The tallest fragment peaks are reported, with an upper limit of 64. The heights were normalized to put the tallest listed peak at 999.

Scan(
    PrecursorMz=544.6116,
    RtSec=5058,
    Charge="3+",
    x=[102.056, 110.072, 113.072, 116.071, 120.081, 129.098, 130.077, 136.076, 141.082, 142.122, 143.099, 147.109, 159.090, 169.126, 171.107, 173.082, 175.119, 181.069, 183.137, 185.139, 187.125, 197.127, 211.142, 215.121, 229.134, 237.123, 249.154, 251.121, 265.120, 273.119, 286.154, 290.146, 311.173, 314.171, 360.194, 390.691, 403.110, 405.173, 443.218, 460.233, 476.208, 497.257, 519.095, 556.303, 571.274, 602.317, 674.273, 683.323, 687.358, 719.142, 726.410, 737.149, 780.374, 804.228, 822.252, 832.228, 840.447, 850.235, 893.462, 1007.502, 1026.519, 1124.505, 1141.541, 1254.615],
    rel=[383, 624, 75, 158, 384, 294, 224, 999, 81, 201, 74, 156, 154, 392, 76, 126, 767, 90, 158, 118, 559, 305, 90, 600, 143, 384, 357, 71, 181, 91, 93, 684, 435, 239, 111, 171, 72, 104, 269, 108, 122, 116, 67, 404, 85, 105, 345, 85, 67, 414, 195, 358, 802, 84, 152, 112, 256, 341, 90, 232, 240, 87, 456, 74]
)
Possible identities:
1. ITYIDGENGILMHR, probability 99%
Modifications: none
Chemical formula: C71H114N20O22S
Monoisotopic mass: 1630.8137 Da
Explained intensity: 33%
Bonds covered: 8 of 13
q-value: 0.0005
Annotation: 175.119 is y1; 443.218 is y3; 556.303 is y4; 726.410 is y6; 840.447 is y7; 1026.519 is y9; 1141.541 is y10; 571.274 is y10^2; 1254.615 is y11; 1124.505 is y10-NH3; 197.127 is b2-H2O; 360.194 is b3-H2O; 102.056 is immonium E; 110.072 is immonium H; 136.076 is immonium Y

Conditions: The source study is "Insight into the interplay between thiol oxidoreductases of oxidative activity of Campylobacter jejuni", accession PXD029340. Derived from Campylobacter jejuni subsp. jejuni 81116. Periplasmic extracts (TSE osmotic shock), TCA precipitation, TCEP reduction, MMTS blocking, trypsin digestion, Oasis SPE; nanoAcquity UPLC BEH C18 (160 min ACN gradient) coupled to Q Exactive; pooled samples also measured in three m/z ranges. Recorded for this sample: strain: 81116; genome: CP000814; material: cells; extract: periplasmic proteins (osmotic shock, TCA precipitation); medium: BHI with 5% fetal bovine serum; time: 16-18 h; setting: microaerobic, 37 °C. Proteins were proteolysed with trypsin. Which instrument? Q Exactive.